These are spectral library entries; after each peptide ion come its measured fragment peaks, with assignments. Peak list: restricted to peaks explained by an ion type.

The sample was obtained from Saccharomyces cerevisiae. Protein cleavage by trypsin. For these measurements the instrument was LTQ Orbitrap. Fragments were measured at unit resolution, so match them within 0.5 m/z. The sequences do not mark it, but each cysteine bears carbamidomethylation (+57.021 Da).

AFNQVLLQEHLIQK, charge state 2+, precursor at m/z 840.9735
638.4 345 "y5"
732.0 309 "y12^2"
749.5 164 "y6-18"
767.4 439 "y6"
786.6 238 "b7"
805.4 198 "y13^2"
831.8 199 "precursor-18^2"
878.6 195 "y7-17"
895.5 402 "y7"
1008.7 619 "y8"
1009.7 175 "y8 M+1"
1121.7 999 "y9"
1180.5 177 "b10"
1220.5 168 "y10"
1293.6 416 "b11"
1406.7 662 "b12"
Reliability: 0.99

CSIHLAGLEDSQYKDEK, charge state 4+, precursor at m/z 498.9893
258.2 438 "y2-18"
276.2 529 "y2"
306.3 93 "b5^2"
341.9 152 "b6^2 or y5^2"
427.1 183 "b8^2"
449.5 534 "y7^2"
480.2 104 "b4-18"
549.0 295 "b10^2"
562.5 149 "y9-18^2"
571.5 325 "y9^2"
582.9 184 "y15^3"
611.2 136 "b5"
656.6 999 "y11^2 or b12^2"
692.1 475 "y12^2"
739.4 119 "b7"
852.5 107 "b8"
Reliability: 0.99

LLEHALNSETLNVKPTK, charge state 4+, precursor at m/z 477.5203
199.3 120 "a2"
227.2 96 "b2"
439.9 94 "b8^2"
451.0 466 "y8^2"
515.6 176 "y9^2"
559.1 518 "y10^2"
561.4 999 "y15^3"
564.2 83 "b5"
599.1 744 "y16^3"
607.2 166 "y11-18^2 or y11-17^2"
616.1 478 "y11^2"
Reliability: 0.99

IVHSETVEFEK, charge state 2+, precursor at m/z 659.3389
332.3 39 "b3-18"
350.3 57 "b3"
423.3 45 "y3"
544.3 193 "y9-18^2"
553.5 999 "y9^2"
602.8 51 "y10^2"
634.4 39 "y5-17"
650.6 640 "precursor-18^2"
752.5 58 "y6"
881.5 37 "y7"
968.6 211 "y8"
969.6 94 "y8 M+1"
1105.5 54 "y9"
1106.6 43 "y9 M+1"
Reliability: 0.99